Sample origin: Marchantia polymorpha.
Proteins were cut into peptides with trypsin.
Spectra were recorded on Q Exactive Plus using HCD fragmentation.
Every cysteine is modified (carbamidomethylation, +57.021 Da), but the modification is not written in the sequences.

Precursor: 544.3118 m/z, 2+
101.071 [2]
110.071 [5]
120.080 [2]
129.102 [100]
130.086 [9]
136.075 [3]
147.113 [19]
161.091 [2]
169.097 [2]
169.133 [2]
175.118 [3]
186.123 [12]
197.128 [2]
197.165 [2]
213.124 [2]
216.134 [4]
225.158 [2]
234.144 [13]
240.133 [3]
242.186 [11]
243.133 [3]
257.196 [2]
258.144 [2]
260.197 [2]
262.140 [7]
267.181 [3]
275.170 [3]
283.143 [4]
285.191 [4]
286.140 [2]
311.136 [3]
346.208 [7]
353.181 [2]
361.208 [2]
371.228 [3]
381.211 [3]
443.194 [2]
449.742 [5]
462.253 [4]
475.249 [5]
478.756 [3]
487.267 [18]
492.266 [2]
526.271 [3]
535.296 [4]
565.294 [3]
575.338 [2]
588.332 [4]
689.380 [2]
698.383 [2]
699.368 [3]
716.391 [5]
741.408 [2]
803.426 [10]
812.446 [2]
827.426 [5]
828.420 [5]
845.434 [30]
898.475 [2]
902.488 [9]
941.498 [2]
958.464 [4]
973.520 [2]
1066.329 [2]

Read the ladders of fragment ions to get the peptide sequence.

Neutral precursor mass: 1086.609 Da, from m/z 544.3118 at charge 2+.

Reading from the C-terminal end, the y series starts at water plus a proton (19.018):
y1 147.113: +128.095 = K
y2 262.140: +115.027 = D
y3 361.208: +99.068 = V
y4 462.253: +101.045 = T
y5 575.338: +113.085 = L/I
y6 689.380: +114.042 = N
y7 803.426: +114.046 = N
y8 902.488: +99.062 = V
The whole peptide (MH+) lies 185.13 above the last y ion, matching possibly G + K (order not shown)

b series from the N-terminal end, starting value H+ (1.007):
b2 186.123: +185.116 = possibly G + K (order not shown)
b3 285.191: +99.068 = V
b? 941.498: +656.307 = a gap, not read here
Remaining mass between the last b ion and MH+ - H2O: 128.11 = K

Result: <185.116>VNNLTVDK, incomplete where a mass is shown. Each L may be isoleucine.

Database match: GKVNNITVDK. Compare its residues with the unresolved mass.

GK weighs 185.116, for the gap of 185.116.
Total: 1086.603 Da calculated, 1086.609 Da from the precursor.

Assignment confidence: confident
Fragment ions: y1-H2O at 129.102; y1-NH3 at 130.086; y1 at 147.113; b2-NH3 at 169.097; b2 at 186.123; a3 at 257.196; y2 at 262.140; b3-H2O at 267.181; b3 at 285.191; y3 at 361.208; y4 at 462.253; precursor-H2O^2 at 535.296; y5 at 575.338; y6 at 689.380; y7 at 803.426; y8 at 902.488; b9 at 941.498
Further peaks fit a co-eluting peptide: LKEQLEAQK/2 at m/z 543.81, with b2 at 242.186; y2 at 275.170; y3 at 346.208; b3 at 371.228; y4 at 475.249; y5 at 588.332; y6 at 716.391; b6 at 741.408; b7 at 812.446; y7 at 845.434